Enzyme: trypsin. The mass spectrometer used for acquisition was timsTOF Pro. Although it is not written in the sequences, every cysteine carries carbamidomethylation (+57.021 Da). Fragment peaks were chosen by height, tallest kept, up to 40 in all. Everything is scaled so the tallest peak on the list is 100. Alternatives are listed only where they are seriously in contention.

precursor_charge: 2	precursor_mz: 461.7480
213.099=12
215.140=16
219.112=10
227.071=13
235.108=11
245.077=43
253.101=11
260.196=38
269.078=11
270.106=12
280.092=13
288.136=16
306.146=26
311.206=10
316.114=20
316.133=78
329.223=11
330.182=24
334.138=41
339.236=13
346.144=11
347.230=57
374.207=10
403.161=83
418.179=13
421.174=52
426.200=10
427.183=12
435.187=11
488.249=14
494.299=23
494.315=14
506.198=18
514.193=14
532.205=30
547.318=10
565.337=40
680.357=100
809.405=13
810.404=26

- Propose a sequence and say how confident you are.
  LEDAFSLK
Match probability: 0.99

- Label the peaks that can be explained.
  215.14 is a2, 260.20 is y2, 288.14 is int. AFS-H2O, 306.15 is int. AFS, 316.11 is int. EDA, 329.22 is y3-H2O, 334.14 is int. DAF, 347.23 is y3, 421.17 is int. DAFS, 494.30 is y4, 547.32 is y5-H2O, 565.34 is y5, 680.36 is y6, 809.41 is y7

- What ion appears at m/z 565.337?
  For m/z 565.337, the assignment is y5: the last 5 residues (AFSLK), charge 1+.

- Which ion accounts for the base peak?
  mz=680.357; ion=y6; description=the last 6 residues (DAFSLK), charge 1+